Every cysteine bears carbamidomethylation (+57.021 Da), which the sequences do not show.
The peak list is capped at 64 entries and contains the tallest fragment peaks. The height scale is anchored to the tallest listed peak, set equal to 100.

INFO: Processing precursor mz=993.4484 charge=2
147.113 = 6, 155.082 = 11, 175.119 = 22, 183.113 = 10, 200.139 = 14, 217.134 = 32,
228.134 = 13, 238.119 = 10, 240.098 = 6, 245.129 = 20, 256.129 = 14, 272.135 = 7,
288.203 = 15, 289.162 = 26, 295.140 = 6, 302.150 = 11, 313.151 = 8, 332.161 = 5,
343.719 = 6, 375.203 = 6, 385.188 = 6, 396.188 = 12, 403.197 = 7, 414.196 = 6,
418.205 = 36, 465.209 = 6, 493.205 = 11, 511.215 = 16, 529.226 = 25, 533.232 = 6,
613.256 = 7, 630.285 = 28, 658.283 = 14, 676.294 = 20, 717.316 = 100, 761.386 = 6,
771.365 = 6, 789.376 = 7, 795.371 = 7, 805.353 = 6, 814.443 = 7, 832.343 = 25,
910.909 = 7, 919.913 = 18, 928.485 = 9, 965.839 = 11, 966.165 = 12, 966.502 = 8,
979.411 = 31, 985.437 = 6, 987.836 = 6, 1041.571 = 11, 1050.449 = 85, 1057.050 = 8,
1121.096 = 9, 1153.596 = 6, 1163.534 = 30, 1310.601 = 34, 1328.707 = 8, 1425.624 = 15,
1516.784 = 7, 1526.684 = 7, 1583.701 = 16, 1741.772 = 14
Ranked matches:
* FPGTGTDFIAFDSPDENR | 0.99
Formula: C88H124N22O31
Calculated mass: 1984.8803 Da
Protein match: 2',3'-cyclic-nucleotide 2'-phosphodiesterase/3'-nucleotidase (cpdB, B6ELP1)
Location: 564-581
Precursor neutral mass: 1984.882 Da
Residues whose order the peaks leave open: none
What each peak is:
147.113 = 6 unassigned, 155.082 = 11 internal PG, 175.119 = 22 y1, 183.113 = 10 unassigned, 200.139 = 14 unassigned, 217.134 = 32 a2,
228.134 = 13 unassigned, 238.119 = 10 internal PGT-H2O, 240.098 = 6 unassigned, 245.129 = 20 b2, 256.129 = 14 internal PGT, 272.135 = 7 y2-NH3,
288.203 = 15 unassigned, 289.162 = 26 y2, 295.140 = 6 unassigned, 302.150 = 11 b3, 313.151 = 8 internal PGTG, 332.161 = 5 unassigned,
343.719 = 6 unassigned, 375.203 = 6 a4, 385.188 = 6 b4-H2O, 396.188 = 12 unassigned, 403.197 = 7 b4, 414.196 = 6 internal PGTGT,
418.205 = 36 y3, 465.209 = 6 unassigned, 493.205 = 11 unassigned, 511.215 = 16 unassigned, 529.226 = 25 internal PGTGTD, 533.232 = 6 y4,
613.256 = 7 y5-NH3, 630.285 = 28 y5, 658.283 = 14 b7-H2O, 676.294 = 20 b7, 717.316 = 100 y6, 761.386 = 6 unassigned,
771.365 = 6 unassigned, 789.376 = 7 unassigned, 795.371 = 7 unassigned, 805.353 = 6 b8-H2O, 814.443 = 7 unassigned, 832.343 = 25 y7,
910.909 = 7 y17-H2O²⁺, 919.913 = 18 y17²⁺, 928.485 = 9 unassigned, 965.839 = 11 unassigned, 966.165 = 12 unassigned, 966.502 = 8 unassigned,
979.411 = 31 y8, 985.437 = 6 unassigned, 987.836 = 6 unassigned, 1041.571 = 11 unassigned, 1050.449 = 85 y9, 1057.050 = 8 unassigned,
1121.096 = 9 unassigned, 1153.596 = 6 unassigned, 1163.534 = 30 y10, 1310.601 = 34 y11, 1328.707 = 8 unassigned, 1425.624 = 15 y12,
1516.784 = 7 unassigned, 1526.684 = 7 y13, 1583.701 = 16 y14, 1741.772 = 14 y16

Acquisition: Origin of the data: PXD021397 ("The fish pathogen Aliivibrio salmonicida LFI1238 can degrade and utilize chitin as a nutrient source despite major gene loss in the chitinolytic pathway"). The sample analysed here came from Aliivibrio salmonicida LFI1238. Conditions of this sample: strain: LFI1238; medium: minimal medium with 1% beta-chitin as sole carbon source; time: mid-exponential phase. Proteins were cut into peptides with trypsin. For these measurements the instrument was Q Exactive and fragmentation was done by HCD.